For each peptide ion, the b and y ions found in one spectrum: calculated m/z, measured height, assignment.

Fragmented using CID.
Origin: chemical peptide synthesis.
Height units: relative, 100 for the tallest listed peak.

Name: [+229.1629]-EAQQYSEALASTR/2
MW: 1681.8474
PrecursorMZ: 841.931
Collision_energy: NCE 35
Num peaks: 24
276.167 5 y2
359.213 61 b1
363.199 13 y3
417.719 6 y8^2+
430.250 42 b2
434.236 20 y4
547.320 15 y5
558.308 64 b3
618.357 100 y6
686.367 88 b4
747.400 17 y7
834.432 42 y8
849.430 43 b5
936.462 21 b6
997.495 70 y9
1065.505 77 b7
1125.553 55 y10
1136.542 65 b8
1249.626 58 b9
1253.612 45 y11
1320.663 45 b10
1324.649 98 y12
1407.695 11 b11
1508.743 11 b12

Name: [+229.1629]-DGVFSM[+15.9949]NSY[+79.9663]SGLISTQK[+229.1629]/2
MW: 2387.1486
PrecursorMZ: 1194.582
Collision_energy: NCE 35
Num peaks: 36
345.197 26 b1
376.276 20 y1
402.219 16 b2
501.287 39 b3
504.334 20 y2
605.382 23 y3
648.355 41 b4
653.336 2 y9^2+
692.414 100 y4
696.852 1 y10^2+
735.387 24 b5
753.874 3 y11^2+
805.498 42 y5
827.391 4 y12^2+
870.907 3 y13^2+
882.423 12 b6
918.582 13 y6
944.442 3 y14^2+
975.604 35 y7
996.466 21 b7
1022.487 6 y16^2+
1062.636 42 y8
1083.498 15 b8
1305.665 15 y9
1326.527 6 b9
1392.697 25 y10
1413.560 7 b10
1470.581 6 b11
1506.740 24 y11
1583.665 19 b12
1653.776 10 y12
1696.749 44 b13
1740.808 16 y13
1783.781 1 b14
1887.876 15 y14
1986.944 4 y15

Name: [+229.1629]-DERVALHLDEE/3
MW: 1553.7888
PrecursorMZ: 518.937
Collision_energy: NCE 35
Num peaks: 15
277.103 3 y2
315.674 3 b3^2+
345.197 67 b1
392.130 4 y3
400.727 3 b5^2+
457.269 10 b6^2+
474.240 1 b2
505.214 7 y4
525.798 29 b7^2+
541.285 4 y9^2+
582.340 40 b8^2+
605.807 100 y10^2+
639.854 46 b9^2+
642.273 4 y5
704.375 43 b10^2+

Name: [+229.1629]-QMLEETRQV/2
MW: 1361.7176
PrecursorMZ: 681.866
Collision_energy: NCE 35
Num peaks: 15
358.229 15 b1
402.246 2 y3
489.269 13 b2
503.294 58 y4
559.297 53 b7^2+
602.353 18 b3
623.327 17 b8^2+
632.336 100 y5
731.396 32 b4
761.379 8 y6
860.439 66 b5
874.463 10 y7
961.486 9 b6
1005.503 18 y8
1117.587 2 b7

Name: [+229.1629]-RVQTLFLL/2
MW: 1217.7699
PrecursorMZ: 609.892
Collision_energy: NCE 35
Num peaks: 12
245.186 4 y2
357.727 3 b4^2+
386.271 2 b1
392.254 3 y3
414.269 11 b5^2+
485.340 1 b2
487.803 81 b6^2+
544.345 100 b7^2+
714.446 1 b4
827.530 9 b5
974.598 18 b6
1087.682 3 b7

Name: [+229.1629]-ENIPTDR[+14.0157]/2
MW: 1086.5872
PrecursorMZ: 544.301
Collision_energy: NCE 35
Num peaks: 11
189.135 36 y1
304.162 2 y2
359.213 12 b1
473.256 22 b2
502.262 23 y4
586.340 54 b3
615.346 7 y5
683.393 1 b4
729.389 20 y6
784.440 8 b5
899.467 100 b6

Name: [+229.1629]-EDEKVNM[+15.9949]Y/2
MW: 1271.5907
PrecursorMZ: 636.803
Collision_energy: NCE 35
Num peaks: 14
182.081 2 y1
329.117 26 y2
359.213 3 b1
415.727 7 b5^2+
443.159 47 y3
457.700 4 y7^2+
472.748 3 b6^2+
474.240 6 b2
542.228 13 y4
546.266 100 b7^2+
603.282 5 b3
731.377 22 b4
830.446 60 b5
944.489 25 b6

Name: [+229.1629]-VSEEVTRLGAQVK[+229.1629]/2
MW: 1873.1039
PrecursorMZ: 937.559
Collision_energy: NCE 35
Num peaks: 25
329.239 17 b1
376.276 100 y1
416.271 17 b2
475.344 17 y2
545.313 33 b3
603.403 17 y3
665.406 50 y10^2+
674.356 83 b4
700.391 33 b11^2+
731.461 67 y5
749.925 50 b12^2+
773.424 67 b5
844.545 83 y6
874.472 67 b6
1000.646 17 y7
1030.573 67 b7
1101.694 33 y8
1143.657 17 b8
1200.679 50 b9
1271.716 33 b10
1329.805 50 y10
1399.774 33 b11
1458.848 17 y11
1498.843 83 b12
1545.880 83 y12

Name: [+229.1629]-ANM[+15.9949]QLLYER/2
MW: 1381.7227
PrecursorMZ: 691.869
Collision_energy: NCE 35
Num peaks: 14
290.658 2 y4^2+
301.207 28 b1
304.162 8 y2
415.250 34 b2
467.225 26 y3
562.286 15 b3
580.309 26 y4
803.428 66 b5
821.452 23 y6
916.512 100 b6
968.487 9 y7
1079.576 34 b7
1082.530 25 y8
1208.618 87 b8

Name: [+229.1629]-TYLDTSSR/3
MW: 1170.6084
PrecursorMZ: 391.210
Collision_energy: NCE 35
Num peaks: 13
175.119 4 y1
225.619 1 y4^2+
262.151 3 y2
283.132 2 y5^2+
331.218 18 b1
339.674 32 y6^2+
349.183 12 y3
421.206 1 y7^2+
450.231 37 y4
494.281 100 b2
565.258 44 y5
607.365 4 b3
678.342 11 y6